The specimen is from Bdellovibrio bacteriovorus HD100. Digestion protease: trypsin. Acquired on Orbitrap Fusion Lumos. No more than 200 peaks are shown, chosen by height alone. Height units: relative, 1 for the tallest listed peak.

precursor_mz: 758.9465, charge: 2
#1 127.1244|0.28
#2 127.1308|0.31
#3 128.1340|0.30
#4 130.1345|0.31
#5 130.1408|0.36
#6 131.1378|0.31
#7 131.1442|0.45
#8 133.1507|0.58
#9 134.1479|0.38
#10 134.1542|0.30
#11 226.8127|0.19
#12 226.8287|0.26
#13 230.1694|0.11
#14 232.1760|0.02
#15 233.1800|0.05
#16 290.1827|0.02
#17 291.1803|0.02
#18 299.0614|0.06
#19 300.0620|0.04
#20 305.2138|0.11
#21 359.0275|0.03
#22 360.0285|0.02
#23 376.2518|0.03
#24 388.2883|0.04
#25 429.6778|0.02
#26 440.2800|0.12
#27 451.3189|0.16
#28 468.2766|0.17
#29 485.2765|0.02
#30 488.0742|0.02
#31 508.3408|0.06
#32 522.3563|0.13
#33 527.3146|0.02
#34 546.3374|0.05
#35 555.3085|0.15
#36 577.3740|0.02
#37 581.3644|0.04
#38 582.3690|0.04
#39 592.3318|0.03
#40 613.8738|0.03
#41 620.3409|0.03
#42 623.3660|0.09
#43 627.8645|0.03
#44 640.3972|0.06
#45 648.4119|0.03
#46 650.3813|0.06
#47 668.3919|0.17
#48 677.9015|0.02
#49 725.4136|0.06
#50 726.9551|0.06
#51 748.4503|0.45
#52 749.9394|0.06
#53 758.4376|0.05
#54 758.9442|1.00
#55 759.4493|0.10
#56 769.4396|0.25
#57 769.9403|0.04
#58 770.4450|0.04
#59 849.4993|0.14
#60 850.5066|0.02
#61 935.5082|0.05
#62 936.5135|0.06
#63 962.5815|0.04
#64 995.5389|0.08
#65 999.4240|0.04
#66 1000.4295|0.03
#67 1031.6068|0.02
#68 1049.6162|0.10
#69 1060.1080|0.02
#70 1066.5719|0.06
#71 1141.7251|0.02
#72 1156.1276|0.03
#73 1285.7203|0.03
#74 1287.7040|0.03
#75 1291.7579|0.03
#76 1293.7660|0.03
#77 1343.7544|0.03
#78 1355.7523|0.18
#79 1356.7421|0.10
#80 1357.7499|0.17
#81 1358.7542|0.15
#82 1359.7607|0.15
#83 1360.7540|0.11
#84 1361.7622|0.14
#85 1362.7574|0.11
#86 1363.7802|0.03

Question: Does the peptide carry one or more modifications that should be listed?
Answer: Yes. Mods: a TMTpro tag on the N-terminus and a TMTpro tag on K8.

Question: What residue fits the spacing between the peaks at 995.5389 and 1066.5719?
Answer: A difference of 71.0330 is observed; it matches alanine (A), residue mass 71.0371.

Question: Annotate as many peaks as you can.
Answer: y1 = 451.3189, y2 = 522.3563, y4 = 748.4503, y5 = 849.4993, y6 = 962.5815, y7 = 1049.6162, b1 = 468.2766, b2 = 555.3085, b3 = 668.3919, b4 = 769.4396, b6 = 995.5389, b7 = 1066.5719, y7-H2O = 1031.6068, b3-H2O = 650.3813, a1 = 440.2800, a2 = 527.3146, a3 = 640.3972, prec-H2O^2 = 749.9394, prec^2 = 758.9442, intact tag = 305.2138, reporter ion = 127.1244, reporter ion = 127.1308, reporter ion = 128.1340, reporter ion = 130.1345, reporter ion = 130.1408, reporter ion = 131.1378, reporter ion = 131.1442, reporter ion = 133.1507, reporter ion = 134.1479, reporter ion = 134.1542, prec^2 13C = 759.4493, b4 13C = 770.4450, y5 13C = 850.5066

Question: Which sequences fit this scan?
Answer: (+304.21)-YSITPEAK(+304.21)
Match confidence: 0.99

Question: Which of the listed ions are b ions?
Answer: b1, b2, b3, b4, b6 and b7.

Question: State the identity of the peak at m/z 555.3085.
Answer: mz=555.3085; ion=b2; description=the first 2 residues (YS), charge 1+